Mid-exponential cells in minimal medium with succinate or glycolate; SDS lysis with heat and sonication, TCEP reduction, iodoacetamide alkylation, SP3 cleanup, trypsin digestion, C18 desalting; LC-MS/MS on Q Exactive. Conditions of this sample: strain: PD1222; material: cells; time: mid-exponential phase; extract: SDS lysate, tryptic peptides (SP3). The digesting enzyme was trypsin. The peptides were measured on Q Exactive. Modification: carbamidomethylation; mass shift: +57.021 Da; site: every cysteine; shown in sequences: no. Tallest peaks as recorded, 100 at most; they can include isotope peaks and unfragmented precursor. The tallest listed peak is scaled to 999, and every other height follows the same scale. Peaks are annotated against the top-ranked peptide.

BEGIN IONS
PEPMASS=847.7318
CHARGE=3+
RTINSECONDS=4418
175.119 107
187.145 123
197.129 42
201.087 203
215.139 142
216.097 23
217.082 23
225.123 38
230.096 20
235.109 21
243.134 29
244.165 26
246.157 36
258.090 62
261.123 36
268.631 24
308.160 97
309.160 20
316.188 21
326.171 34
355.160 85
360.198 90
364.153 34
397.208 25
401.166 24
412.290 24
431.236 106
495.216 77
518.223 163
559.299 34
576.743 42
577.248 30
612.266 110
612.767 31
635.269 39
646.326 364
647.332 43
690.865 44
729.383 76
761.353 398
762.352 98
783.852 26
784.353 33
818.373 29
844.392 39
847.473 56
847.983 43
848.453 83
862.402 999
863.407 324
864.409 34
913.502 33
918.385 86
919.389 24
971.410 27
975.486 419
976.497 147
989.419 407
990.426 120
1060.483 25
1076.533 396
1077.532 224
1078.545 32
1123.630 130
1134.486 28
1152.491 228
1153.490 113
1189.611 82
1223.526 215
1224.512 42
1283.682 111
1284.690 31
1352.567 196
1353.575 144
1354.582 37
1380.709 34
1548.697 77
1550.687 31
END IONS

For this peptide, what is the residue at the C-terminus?
Arginine (R).

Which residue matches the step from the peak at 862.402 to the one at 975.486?
The observed gap, 113.084, agrees with the residue mass of leucine or isoleucine (L/I), 113.084.

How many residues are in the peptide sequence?
A total of 24 residues.

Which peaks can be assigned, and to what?
175.119 y1 | 187.145 LT-CO internal | 197.129 LT-H2O internal | 201.087 AE internal | 215.139 LT internal | 216.097 SQ internal | 217.082 TD internal | 225.123 EL-H2O internal | 235.109 AY internal | 243.134 EL internal | 246.157 y2 | 261.123 b2 | 316.188 TIT internal | 355.160 PAAD internal | 360.198 y3 | 364.153 YAE internal | 401.166 DPTS internal | 431.236 y4 | 518.223 b5 | 559.299 y5 | 635.269 PTSDAY internal | 646.326 y6 | 647.332 y6 M+1 | 761.353 y7 | 762.352 y7 M+1 | 844.392 y8-H2O | 862.402 y8 | 863.407 y8 M+1 | 864.409 y8 M+2 | 918.385 b9 | 919.389 b9 M+1 | 971.410 b10-H2O | 975.486 y9 | 976.497 y9 M+1 | 989.419 b10 | 990.426 b10 M+1 | 1076.533 y10 | 1077.532 y10 M+1 | 1134.486 b11-H2O | 1152.491 b11 | 1153.490 b11 M+1 | 1189.611 y11 | 1223.526 b12 | 1352.567 b13 | 1353.575 b13 M+1 | 1354.582 b13 M+2 | 1548.697 b15-H2O

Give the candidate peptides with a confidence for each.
{"YPAADPTSDAYAELTITDSQANAR": "good"}